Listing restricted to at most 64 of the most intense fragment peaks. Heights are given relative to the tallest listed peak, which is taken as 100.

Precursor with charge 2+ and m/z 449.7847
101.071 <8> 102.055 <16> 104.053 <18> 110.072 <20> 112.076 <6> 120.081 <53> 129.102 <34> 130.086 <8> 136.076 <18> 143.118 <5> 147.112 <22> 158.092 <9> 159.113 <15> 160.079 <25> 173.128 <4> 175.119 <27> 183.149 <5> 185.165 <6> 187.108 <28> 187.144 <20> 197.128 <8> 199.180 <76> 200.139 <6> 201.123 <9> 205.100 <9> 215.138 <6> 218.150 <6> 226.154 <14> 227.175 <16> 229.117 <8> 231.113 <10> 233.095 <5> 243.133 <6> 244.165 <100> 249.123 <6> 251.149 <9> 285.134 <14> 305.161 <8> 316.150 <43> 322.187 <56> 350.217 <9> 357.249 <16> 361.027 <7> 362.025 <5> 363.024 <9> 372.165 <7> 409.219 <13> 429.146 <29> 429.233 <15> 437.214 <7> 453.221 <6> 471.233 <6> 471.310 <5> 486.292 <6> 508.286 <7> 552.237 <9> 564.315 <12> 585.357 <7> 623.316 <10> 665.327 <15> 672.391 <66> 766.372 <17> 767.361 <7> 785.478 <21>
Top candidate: ILSVELPK
Confidence: 0.99
Modifications: none | Chemical formula: C42H75N9O12 | Calculated monoisotopic mass: 897.5535 Da | Matched intensity: 43% | Bonds covered: 7 of 7 | Precursor neutral mass: 897.555 Da | Order not shown by the fragments: none
Fragment assignments:
101.071 <8>(?) 102.055 <16>(imm. E) 104.053 <18>(?) 110.072 <20>(?) 112.076 <6>(?) 120.081 <53>(?) 129.102 <34>(y1-H2O) 130.086 <8>(y1-NH3) 136.076 <18>(?) 143.118 <5>(?) 147.112 <22>(y1) 158.092 <9>(?) 159.113 <15>(?) 160.079 <25>(?) 173.128 <4>(?) 175.119 <27>(?) 183.149 <5>(?) 185.165 <6>(?) 187.108 <28>(?) 187.144 <20>(?) 197.128 <8>(?) 199.180 <76>(a2) 200.139 <6>(?) 201.123 <9>(?) 205.100 <9>(?) 215.138 <6>(?) 218.150 <6>(?) 226.154 <14>(y2-H2O) 227.175 <16>(b2) 229.117 <8>(?) 231.113 <10>(?) 233.095 <5>(?) 243.133 <6>(?) 244.165 <100>(y2) 249.123 <6>(?) 251.149 <9>(?) 285.134 <14>(?) 305.161 <8>(?) 316.150 <43>(internal-SVE) 322.187 <56>(?) 350.217 <9>(?) 357.249 <16>(y3) 361.027 <7>(?) 362.025 <5>(?) 363.024 <9>(?) 372.165 <7>(?) 409.219 <13>(?) 429.146 <29>(?) 429.233 <15>(internal-LSVE) 437.214 <7>(?) 453.221 <6>(?) 471.233 <6>(?) 471.310 <5>(?) 486.292 <6>(y4) 508.286 <7>(?) 552.237 <9>(?) 564.315 <12>(?) 585.357 <7>(y5) 623.316 <10>(?) 665.327 <15>(?) 672.391 <66>(y6) 766.372 <17>(?) 767.361 <7>(?) 785.478 <21>(y7)

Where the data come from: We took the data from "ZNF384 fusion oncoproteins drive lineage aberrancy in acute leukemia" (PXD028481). The sample under study is from Homo sapiens. Sample details: extract: RIME chromatin immunoprecipitation. Digest: trypsin. The measurements used Q Exactive as the mass spectrometer and HCD for fragmentation.